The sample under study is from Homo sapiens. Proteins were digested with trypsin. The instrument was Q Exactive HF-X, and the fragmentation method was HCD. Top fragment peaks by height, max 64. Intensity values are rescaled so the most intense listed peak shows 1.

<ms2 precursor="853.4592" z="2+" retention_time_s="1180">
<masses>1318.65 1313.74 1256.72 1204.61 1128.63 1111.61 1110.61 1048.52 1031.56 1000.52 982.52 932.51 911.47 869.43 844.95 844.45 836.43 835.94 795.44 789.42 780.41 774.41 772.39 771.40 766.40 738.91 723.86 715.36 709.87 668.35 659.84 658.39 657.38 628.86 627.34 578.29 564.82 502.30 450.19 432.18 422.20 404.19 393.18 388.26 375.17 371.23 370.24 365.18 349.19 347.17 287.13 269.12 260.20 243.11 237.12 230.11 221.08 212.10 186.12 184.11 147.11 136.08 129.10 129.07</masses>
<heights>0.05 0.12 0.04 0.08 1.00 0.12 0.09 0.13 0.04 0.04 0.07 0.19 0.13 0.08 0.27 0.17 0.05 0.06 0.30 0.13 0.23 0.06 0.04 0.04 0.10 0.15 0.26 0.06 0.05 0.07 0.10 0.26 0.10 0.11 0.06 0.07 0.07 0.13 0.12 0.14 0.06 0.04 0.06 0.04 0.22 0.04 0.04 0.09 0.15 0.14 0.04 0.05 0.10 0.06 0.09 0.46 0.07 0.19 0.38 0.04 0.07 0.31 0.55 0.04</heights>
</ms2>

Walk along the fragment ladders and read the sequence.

The precursor, m/z 853.4592 with charge state 2+, has neutral mass 1704.904 Da.

In the y series, reading runs from the C-terminus and begins at water plus a proton (19.018):
y1 147.11: +128.09 = K
y2 260.20: +113.09 = L/I
y3 388.26: +128.06 = Q
y4 502.30: +114.04 = N
y? 658.39: +156.09 = perhaps R, or G + V (order unknown)
y? 795.44: +137.05 = H
y? 932.51: +137.07 = H
y? 1031.56: +99.05 = V
y? 1128.63: +97.07 = P
y? 1256.72: +128.09 = K
y? 1313.74: +57.02 = G
Last y ion to whole peptide (MH+): 392.17 = a stretch of undetermined residues

Start at 1.007 (a proton) and follow the b series from the N-terminus:
b? 129.07: +128.06 = perhaps Q, or A + G (order unknown)
b? 230.11: +101.04 = T
b? 393.18: +163.07 = Y
b? 450.19: +57.01 = G
b? 578.29: +128.10 = K
b? 774.41: +196.12 = perhaps P + V (order unknown)
b? 911.47: +137.06 = H
b? 1048.52: +137.05 = H
b? 1204.61: +156.09 = perhaps R, or G + V (order unknown)
b? 1318.65: +114.04 = N
From the final b ion to the full peptide (MH+, water subtracted): 369.25 = a stretch of undetermined residues

Together the steps give <128.06>TYGKPVHH<156.09>NQLK, with each open stretch written as its mass. L stands for leucine or isoleucine, which have the same mass.

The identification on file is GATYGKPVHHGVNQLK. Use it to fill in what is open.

128.06 Da is GA, whose residues add up to 128.059.
156.09 Da is GV, whose residues add up to 156.090.
Total: 1704.906 Da calculated, 1704.904 Da from the precursor.

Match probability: 99%
Fragment annotation: b2 129.07, y1-18 129.10, Y immonium 136.08, y1 147.11, int(GK) 186.12, b3-18 212.10, b3 230.11, int(NQ) 243.11, y2 260.20, int(YGK) 349.19, a4 365.18, y3-18 370.24, y3-17 371.23, b4-18 375.17, y3 388.26, b4 393.18, a5 422.20, b5-18 432.18, b5 450.19, y4 502.30, y10^2 564.82, b6 578.29, int(PVHHGV) 627.34, y11^2 628.86, y12^2 657.38, y6 658.39, b13^2 659.84, b14-17^2 715.36, b14^2 723.86, y13^2 738.91, b15-18^2 771.40, b8 774.41, b15^2 780.41, y14^2 789.42, y7 795.44, prec-18^2 844.45, prec-17^2 844.95, b9 911.47, y8 932.51, y9 1031.56, b10 1048.52, y10-17 1111.61, y10 1128.63, b12 1204.61, y11 1256.72, y12 1313.74, b13 1318.65